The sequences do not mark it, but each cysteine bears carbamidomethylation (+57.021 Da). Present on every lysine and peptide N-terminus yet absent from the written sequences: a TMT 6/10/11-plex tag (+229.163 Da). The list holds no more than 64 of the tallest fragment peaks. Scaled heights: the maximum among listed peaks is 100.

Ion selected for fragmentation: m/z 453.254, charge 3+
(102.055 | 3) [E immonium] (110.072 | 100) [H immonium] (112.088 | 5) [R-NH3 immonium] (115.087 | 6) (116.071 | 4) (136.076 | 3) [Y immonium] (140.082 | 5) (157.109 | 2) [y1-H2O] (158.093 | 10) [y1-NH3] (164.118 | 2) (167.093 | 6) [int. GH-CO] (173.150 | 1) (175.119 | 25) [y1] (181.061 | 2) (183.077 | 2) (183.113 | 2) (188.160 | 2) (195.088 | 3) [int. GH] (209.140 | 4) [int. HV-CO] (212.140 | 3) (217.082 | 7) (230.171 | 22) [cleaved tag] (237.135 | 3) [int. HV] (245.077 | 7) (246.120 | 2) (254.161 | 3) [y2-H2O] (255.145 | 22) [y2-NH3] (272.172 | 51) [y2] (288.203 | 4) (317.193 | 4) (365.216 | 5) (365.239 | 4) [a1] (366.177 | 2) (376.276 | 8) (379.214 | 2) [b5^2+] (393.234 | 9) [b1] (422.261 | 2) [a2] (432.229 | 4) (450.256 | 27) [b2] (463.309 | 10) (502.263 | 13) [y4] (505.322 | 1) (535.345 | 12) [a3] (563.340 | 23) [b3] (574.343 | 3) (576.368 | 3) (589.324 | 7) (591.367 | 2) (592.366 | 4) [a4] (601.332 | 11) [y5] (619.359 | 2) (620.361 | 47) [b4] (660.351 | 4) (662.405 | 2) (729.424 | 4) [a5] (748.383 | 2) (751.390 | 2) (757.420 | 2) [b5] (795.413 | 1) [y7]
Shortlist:
- YGLGHVTEPR	confident
Modified residues: only the fixed ones
Elemental formula: C58[13C]4H97N16[15N]O17
Calculated mass: 1356.7353 Da
Matched intensity: 79%
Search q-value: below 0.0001
Source protein: Perilipin-4 (Plin4, O88492)
Protein positions: 1141-1150
Protein's organism: Mus musculus
Residues the ladder does not order: T7-E8

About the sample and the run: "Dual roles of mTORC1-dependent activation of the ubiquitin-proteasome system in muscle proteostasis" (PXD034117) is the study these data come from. Source organism: Mus musculus. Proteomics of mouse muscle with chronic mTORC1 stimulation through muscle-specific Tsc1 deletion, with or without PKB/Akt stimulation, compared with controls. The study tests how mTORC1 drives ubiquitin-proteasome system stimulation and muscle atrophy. The sample: material: skeletal muscle. Digest: trypsin. Tandem mass spectra were obtained on Q Exactive HF.